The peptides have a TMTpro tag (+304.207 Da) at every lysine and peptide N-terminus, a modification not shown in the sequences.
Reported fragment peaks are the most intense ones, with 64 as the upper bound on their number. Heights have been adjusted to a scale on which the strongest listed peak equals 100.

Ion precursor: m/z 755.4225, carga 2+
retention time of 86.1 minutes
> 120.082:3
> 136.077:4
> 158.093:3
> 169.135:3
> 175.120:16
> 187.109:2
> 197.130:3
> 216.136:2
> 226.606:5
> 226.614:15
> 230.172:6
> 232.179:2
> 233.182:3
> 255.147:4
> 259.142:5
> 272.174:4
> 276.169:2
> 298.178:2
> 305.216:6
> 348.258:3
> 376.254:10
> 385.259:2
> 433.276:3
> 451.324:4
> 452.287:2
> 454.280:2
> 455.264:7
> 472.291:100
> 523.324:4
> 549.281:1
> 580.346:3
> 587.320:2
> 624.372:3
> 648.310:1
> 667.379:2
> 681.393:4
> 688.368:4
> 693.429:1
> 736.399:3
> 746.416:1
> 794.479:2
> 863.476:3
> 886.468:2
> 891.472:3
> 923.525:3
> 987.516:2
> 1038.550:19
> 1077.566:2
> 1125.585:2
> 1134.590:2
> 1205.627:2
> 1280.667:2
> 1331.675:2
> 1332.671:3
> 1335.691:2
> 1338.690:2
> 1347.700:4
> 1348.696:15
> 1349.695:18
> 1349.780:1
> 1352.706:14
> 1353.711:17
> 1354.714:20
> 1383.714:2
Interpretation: AFTGIEDPVTR
Confidence: 99%
Lower-ranked matches: none found
Mods: only the fixed ones
Molecular formula: C61[13C]7H109N15[15N]2O21
Calculated monoisotopic mass: 1508.8159 Da
Mass error: +9.6 ppm
Protein: Envoplakin (Evpl, Q9D952)
Location: 1903-1913
Neutral mass: 1508.830 Da
Residues whose order the peaks leave open: P8-V9
Ion assignments: 120.082 imm F; 158.093 y1-NH3; 169.135 internal-PV-CO; 175.120 y1; 197.130 internal-PV; 259.142 y2-NH3; 276.169 y2; 298.178 internal-PVT; 305.216 intact tag; 348.258 a1; 376.254 b1; 454.280 y4-H2O; 455.264 y4-NH3; 472.291 y4; 523.324 b2; 587.320 y5; 624.372 b3; 681.393 b4; 746.416 p-H2O++; 794.479 b5; 886.468 y8; 923.525 b6; 987.516 y9; 1038.550 b7; 1134.590 y10
Likely interfering peptide: QFLESSELPR, 2+, precursor 755.42. Ions: 272.174 y2; 385.259 y3; 580.346 b2; 688.368 y6; 693.429 b3; 1077.566 y9; 1125.585 b7

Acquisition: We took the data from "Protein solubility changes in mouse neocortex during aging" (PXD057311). Species: Mus musculus. Sample details: run type: fraction series; material: neocortex; fraction: basic pH fraction 64. Protease for the digest: trypsin. Recorded with HCD fragmentation (instrument: Orbitrap Exploris 480).